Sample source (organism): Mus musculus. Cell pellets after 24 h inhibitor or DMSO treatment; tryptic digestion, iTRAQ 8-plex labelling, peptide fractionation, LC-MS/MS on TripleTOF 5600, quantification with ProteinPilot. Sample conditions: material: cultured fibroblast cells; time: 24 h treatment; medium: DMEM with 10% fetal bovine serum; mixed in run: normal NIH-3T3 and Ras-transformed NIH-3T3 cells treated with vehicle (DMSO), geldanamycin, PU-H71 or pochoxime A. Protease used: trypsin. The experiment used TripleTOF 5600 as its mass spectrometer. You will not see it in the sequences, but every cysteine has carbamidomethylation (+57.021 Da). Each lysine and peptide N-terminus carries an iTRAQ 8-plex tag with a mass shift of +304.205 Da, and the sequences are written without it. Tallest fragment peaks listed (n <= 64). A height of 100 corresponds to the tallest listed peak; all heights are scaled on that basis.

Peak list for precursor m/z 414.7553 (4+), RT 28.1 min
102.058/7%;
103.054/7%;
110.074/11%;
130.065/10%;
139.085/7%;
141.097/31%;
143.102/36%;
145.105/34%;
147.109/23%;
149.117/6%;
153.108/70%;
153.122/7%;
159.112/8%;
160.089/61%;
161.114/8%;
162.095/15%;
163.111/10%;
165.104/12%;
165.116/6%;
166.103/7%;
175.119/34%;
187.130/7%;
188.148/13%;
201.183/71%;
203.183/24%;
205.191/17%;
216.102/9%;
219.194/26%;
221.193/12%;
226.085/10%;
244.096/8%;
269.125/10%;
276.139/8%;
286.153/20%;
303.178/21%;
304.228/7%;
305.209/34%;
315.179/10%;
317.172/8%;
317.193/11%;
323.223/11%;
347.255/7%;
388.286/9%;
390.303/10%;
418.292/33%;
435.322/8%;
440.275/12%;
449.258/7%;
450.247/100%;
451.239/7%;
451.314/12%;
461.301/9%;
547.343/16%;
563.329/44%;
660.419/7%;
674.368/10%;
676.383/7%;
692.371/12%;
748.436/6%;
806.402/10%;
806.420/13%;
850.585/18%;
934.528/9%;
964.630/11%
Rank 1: LKNELFQR [99%]
Mods: only the fixed ones
Matched intensity: 34%
Bonds covered: 7 of 7
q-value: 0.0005
From protein: Hydroxyacyl-coenzyme A dehydrogenase, mitochondrial (Hadh, Q61425)
Taxon: Mus musculus
Neutral mass: 1654.992 Da
Order not shown by the fragments: none
Peak labels: y1 175.119; y2-NH3 286.153; y2 303.178; intact tag 305.209; a1 390.303; b1 418.292; y3 450.247; b4^2 547.343; y4 563.329; y5-H2O 674.368; y5 692.371; y6 806.420; b2 850.585; b3 964.630